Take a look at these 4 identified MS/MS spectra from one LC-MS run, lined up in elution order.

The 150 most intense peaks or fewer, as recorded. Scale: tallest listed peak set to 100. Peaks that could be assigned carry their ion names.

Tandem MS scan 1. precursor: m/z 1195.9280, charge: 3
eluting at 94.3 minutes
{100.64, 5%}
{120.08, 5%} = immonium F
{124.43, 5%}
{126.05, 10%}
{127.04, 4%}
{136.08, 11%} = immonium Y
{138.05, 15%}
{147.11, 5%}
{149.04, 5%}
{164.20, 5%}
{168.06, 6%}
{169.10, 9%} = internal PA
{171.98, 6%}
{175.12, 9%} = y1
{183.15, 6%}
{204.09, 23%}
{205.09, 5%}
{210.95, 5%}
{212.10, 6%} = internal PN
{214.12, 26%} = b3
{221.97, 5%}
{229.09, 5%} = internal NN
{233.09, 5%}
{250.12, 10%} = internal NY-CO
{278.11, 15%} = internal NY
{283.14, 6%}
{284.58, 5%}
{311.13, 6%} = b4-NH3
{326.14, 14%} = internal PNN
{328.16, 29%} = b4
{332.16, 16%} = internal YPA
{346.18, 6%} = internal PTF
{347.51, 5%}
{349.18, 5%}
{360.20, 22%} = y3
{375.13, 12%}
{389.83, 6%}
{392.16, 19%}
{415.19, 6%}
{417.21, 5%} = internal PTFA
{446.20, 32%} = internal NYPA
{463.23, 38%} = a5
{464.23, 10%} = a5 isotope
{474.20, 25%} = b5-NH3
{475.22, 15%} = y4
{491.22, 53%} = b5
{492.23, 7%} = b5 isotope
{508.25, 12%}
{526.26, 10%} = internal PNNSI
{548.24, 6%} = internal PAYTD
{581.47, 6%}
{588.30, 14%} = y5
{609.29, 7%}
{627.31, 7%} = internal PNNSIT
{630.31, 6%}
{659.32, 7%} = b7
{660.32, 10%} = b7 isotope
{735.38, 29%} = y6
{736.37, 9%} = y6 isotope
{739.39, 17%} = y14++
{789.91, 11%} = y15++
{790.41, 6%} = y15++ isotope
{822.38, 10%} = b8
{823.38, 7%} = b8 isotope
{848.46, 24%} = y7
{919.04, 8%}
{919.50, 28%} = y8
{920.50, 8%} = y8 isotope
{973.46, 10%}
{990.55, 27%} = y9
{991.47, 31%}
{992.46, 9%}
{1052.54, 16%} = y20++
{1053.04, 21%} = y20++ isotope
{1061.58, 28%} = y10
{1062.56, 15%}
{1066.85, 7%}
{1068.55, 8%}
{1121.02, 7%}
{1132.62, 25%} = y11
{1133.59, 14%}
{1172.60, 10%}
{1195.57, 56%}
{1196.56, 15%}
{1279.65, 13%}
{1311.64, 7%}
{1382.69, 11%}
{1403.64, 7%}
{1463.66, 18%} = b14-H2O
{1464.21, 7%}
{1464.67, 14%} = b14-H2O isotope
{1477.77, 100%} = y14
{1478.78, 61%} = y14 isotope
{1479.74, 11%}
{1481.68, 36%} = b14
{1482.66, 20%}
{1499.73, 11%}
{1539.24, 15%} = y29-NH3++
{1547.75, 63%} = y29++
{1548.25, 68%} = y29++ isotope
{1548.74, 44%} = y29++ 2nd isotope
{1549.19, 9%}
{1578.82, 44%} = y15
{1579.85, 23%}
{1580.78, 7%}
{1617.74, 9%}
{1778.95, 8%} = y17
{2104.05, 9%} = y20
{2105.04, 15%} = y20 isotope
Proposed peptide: GGVNYPAYTDDKTVPNNSITPTFAAAALFIDNAR via the M+1 peak - 95%

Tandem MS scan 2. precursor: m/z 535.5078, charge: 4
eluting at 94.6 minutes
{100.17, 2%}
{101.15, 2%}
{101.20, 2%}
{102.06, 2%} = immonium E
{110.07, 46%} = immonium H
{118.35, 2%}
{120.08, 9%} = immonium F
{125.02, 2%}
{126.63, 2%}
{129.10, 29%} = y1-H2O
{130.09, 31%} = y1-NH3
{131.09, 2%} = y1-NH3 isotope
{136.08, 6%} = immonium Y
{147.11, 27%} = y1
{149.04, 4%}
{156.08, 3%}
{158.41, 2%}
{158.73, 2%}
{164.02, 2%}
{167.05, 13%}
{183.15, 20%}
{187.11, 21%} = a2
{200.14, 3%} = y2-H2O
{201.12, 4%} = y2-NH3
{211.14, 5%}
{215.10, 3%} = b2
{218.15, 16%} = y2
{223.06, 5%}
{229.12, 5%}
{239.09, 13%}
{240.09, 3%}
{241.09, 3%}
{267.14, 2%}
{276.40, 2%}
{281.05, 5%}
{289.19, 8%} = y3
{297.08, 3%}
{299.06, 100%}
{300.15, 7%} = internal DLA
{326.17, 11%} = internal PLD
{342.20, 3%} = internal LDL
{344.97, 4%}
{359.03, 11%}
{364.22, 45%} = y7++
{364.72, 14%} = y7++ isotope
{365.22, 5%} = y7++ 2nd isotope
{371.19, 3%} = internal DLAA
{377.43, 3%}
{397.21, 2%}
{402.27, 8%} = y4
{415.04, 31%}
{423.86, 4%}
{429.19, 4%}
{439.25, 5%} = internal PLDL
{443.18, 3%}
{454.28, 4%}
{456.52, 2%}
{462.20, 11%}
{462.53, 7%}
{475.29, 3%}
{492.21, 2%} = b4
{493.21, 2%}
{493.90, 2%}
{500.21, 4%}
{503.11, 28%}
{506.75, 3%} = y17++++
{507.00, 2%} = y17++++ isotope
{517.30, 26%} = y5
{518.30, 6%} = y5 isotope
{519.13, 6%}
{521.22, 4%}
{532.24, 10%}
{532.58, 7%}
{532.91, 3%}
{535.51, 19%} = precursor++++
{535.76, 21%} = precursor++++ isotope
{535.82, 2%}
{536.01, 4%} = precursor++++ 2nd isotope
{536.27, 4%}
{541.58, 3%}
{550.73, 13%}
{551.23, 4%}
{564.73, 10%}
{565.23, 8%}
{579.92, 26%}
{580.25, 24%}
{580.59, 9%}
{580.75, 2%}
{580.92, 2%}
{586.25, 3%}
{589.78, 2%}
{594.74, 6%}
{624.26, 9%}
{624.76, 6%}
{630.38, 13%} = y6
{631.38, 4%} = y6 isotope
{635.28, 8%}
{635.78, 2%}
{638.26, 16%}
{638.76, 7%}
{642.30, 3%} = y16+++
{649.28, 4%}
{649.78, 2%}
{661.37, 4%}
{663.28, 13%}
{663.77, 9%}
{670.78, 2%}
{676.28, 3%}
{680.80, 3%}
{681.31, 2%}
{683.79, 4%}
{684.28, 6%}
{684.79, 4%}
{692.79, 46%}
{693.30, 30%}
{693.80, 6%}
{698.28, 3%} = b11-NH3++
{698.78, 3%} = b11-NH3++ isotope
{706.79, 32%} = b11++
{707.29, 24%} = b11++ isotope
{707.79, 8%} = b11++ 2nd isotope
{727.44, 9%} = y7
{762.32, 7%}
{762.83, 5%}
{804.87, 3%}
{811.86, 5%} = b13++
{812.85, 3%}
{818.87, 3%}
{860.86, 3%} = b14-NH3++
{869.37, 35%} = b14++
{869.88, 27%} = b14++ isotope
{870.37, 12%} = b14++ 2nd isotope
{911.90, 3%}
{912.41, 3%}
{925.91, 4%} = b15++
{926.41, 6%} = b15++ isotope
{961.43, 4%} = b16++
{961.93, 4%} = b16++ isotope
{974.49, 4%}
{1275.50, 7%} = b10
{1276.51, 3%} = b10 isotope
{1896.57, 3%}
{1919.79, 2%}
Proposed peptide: DVYNLLENEFHPLDLAAK + a calcium ion in place of two protons (+37.947 Da) (site open) - 90%

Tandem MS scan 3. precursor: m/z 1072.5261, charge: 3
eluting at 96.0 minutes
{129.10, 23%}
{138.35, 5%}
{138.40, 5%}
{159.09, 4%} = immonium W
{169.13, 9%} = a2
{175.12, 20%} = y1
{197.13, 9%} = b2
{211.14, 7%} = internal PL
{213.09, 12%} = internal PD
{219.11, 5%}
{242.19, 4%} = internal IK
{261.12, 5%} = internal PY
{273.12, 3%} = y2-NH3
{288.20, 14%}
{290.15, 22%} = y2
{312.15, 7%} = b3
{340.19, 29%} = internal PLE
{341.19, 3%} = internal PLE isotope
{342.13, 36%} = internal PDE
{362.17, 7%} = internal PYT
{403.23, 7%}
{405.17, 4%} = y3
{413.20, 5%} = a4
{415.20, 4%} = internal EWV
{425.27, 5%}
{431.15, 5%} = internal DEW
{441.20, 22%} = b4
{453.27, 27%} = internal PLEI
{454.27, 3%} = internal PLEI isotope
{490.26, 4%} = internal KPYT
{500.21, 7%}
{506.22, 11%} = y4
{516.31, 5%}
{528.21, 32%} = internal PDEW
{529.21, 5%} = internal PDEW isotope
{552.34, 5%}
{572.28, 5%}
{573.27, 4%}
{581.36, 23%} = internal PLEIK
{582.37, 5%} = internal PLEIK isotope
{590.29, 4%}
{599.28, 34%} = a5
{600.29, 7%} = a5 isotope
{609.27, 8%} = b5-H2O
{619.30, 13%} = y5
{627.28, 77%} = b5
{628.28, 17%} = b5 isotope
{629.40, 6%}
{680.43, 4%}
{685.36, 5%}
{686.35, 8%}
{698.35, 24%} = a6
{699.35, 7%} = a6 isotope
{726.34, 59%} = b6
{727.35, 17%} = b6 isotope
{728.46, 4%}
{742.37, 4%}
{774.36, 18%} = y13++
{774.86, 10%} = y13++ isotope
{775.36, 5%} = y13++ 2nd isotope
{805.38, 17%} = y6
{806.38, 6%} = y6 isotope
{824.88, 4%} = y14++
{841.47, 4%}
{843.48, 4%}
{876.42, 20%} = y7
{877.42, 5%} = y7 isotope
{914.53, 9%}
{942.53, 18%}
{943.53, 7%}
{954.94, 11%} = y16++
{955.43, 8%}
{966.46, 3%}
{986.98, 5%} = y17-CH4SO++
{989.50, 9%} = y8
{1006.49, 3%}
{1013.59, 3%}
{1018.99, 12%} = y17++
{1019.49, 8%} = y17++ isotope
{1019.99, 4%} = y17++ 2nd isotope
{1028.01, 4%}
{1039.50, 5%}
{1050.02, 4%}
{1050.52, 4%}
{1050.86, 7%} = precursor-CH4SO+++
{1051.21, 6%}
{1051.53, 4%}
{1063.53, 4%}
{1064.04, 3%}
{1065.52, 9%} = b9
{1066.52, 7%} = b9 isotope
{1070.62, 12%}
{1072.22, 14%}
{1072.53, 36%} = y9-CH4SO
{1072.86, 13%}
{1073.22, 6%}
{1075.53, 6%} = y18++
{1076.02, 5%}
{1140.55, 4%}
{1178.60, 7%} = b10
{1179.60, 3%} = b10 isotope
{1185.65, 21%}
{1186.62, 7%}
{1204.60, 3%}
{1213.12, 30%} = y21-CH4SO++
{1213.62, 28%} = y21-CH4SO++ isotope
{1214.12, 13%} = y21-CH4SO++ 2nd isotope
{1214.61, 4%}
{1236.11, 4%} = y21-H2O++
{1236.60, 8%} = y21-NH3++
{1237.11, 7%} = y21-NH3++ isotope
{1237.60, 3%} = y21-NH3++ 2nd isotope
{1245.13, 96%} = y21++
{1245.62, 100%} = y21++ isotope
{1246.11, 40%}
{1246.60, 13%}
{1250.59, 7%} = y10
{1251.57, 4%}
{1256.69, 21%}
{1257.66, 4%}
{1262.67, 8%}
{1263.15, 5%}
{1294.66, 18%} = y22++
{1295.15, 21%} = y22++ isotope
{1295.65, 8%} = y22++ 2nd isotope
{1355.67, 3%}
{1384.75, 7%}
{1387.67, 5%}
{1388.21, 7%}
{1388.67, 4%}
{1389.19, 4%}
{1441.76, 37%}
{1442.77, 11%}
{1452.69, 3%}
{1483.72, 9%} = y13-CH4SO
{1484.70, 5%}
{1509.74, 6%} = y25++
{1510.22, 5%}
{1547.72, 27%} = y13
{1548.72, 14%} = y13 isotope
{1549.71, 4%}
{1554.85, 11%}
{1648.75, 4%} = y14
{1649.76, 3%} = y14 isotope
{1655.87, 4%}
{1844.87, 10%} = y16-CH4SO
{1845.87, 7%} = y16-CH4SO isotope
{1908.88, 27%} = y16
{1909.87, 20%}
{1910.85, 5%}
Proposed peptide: VPDEWVPLEIKPYTPAENM(ox)LAWLTDDR via the M+1 peak - 90%

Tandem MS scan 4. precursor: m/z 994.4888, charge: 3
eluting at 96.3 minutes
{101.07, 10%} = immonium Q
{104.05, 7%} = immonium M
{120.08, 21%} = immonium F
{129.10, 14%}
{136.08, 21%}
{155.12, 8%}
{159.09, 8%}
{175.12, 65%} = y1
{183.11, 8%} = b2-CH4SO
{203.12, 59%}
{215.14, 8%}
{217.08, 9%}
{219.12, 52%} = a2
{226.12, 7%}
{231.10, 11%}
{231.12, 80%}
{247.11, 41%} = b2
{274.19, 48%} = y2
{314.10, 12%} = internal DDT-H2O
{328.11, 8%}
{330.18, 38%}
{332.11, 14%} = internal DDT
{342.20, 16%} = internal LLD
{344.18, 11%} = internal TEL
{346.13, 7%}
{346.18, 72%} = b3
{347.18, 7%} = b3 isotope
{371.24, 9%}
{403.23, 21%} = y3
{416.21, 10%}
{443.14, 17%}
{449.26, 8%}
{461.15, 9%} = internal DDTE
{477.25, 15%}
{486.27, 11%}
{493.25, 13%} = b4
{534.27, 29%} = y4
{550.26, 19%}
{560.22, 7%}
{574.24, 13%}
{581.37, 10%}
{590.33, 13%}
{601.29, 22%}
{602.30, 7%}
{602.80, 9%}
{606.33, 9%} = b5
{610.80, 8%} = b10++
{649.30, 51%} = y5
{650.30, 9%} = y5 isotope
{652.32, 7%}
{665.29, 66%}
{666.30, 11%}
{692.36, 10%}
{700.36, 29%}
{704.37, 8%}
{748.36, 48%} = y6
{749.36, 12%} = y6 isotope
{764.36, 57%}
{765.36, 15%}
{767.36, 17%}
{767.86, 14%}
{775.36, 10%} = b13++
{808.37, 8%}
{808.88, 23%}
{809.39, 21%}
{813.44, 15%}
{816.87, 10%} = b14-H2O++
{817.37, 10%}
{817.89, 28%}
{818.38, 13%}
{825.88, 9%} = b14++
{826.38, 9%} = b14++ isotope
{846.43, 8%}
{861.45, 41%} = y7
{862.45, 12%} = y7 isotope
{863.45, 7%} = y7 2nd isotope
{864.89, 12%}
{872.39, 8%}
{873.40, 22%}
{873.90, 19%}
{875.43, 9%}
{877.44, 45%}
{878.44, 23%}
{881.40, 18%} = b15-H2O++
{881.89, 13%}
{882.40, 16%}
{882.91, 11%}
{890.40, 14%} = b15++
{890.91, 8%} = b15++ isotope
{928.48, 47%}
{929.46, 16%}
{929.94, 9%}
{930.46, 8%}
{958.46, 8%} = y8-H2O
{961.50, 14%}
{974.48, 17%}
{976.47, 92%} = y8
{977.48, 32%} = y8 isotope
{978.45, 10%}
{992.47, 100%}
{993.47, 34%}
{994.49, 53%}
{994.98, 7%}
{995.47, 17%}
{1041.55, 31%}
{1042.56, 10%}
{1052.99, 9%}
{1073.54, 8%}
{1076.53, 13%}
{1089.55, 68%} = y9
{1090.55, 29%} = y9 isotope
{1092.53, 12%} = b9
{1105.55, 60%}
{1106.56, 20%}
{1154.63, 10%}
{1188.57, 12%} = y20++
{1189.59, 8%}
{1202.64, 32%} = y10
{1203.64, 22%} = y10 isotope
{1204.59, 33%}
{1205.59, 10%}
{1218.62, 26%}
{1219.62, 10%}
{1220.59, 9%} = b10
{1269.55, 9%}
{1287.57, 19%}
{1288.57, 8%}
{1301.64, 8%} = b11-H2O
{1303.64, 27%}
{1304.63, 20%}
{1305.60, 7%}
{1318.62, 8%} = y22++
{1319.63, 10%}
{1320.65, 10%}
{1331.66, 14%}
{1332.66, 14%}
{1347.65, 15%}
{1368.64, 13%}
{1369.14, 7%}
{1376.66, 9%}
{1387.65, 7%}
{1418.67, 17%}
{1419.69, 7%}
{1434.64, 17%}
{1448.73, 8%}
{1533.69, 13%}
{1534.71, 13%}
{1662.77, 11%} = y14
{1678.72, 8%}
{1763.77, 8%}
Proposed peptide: M(ox)VVFLNKEDQVDDTELLDLVDMEVR - 90%; MVVFLNKEDQVDDTELLDLVDM(ox)EVR - 10%
Same sequence; the site is what is uncertain.

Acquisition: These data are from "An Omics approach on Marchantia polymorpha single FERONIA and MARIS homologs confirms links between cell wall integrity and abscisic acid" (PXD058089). Source species: Marchantia polymorpha. Recorded for this sample: run type: fraction series; material: thallus with rhizoids; pooled conditions: Tak-1, Tak-2, Mpfer-1, Mpmri-1; extract: strong cation exchange fractionation; fraction: SCX fraction 8. The digestion used trypsin. Spectra were recorded on Q Exactive Plus using HCD fragmentation.